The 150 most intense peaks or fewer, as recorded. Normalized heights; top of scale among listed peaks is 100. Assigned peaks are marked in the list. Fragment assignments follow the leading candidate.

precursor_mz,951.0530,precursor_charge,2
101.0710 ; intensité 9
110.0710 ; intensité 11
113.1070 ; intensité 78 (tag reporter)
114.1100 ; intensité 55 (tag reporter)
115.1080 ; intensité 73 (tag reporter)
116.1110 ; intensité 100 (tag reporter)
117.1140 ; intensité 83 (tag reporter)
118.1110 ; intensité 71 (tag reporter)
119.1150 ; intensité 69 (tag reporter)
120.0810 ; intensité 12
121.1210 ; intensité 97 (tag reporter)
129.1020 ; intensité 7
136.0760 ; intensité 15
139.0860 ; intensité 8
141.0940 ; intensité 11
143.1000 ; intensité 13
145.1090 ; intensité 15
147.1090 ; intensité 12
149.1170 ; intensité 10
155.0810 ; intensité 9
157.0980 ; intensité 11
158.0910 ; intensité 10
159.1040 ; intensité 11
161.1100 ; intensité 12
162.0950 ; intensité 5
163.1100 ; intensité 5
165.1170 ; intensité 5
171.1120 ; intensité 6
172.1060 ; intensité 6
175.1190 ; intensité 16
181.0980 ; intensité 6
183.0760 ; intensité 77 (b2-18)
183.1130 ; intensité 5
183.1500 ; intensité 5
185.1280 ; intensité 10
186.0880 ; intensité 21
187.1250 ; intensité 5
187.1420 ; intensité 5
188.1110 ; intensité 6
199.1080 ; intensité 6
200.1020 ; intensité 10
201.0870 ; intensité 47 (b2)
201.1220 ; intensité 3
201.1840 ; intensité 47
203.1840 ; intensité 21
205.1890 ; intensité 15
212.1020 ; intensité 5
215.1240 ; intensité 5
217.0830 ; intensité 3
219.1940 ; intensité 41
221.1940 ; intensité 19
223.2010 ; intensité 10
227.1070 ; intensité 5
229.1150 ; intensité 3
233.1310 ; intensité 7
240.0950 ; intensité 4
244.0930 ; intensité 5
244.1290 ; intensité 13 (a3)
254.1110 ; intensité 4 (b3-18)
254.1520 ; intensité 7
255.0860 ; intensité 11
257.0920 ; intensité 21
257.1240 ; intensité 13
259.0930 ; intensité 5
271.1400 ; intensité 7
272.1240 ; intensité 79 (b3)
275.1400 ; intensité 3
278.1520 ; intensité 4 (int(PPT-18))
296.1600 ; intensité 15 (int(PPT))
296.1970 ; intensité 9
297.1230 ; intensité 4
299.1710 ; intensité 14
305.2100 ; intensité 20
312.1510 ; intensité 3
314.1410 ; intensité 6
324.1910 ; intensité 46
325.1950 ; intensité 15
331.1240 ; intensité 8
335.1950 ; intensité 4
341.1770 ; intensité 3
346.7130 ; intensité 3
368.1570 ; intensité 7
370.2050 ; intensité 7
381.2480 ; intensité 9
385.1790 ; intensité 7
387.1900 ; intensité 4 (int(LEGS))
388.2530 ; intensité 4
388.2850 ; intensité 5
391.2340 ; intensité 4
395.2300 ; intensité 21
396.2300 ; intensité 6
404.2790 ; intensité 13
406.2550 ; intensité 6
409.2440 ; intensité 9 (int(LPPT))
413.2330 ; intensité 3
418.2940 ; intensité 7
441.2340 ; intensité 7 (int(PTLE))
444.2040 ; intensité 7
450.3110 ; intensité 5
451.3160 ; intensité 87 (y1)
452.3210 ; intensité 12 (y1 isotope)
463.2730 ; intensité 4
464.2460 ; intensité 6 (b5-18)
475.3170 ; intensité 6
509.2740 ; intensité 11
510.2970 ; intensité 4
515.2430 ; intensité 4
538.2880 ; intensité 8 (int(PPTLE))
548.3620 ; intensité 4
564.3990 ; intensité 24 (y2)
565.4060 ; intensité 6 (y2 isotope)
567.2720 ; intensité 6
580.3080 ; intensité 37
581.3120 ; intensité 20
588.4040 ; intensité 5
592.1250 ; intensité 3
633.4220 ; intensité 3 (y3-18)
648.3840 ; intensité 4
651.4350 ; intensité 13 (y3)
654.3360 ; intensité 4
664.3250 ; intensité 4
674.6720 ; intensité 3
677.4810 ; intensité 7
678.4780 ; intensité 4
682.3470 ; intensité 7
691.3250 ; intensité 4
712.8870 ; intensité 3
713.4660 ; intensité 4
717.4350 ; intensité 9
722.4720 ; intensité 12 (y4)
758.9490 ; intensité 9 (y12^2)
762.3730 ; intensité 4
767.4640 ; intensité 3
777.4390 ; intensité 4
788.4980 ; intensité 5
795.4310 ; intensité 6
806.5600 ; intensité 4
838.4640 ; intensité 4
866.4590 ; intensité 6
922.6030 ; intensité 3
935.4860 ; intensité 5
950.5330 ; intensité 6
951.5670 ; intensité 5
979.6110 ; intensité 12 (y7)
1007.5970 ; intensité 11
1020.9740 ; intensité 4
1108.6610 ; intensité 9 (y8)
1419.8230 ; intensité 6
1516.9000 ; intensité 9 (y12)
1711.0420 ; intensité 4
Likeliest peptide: (ac)-SAALPPTLEGSIASIK(itraq8)
Certainty: high
Molecular formula: C78[13C]7H145N20[15N]O27; Monoisotopic mass: 1900.0824 Da; Mass error: +4.8 ppm; Matched intensity: 51%; Bond coverage: 9 of 15; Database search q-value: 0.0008; Taxon: Phaeodactylum tricornutum; Observed mass: 1900.091 Da

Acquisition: Organism: Phaeodactylum tricornutum. Recorded for this sample: material: cells. The digest was prepared with trypsin. Recorded on LTQ Orbitrap Velos.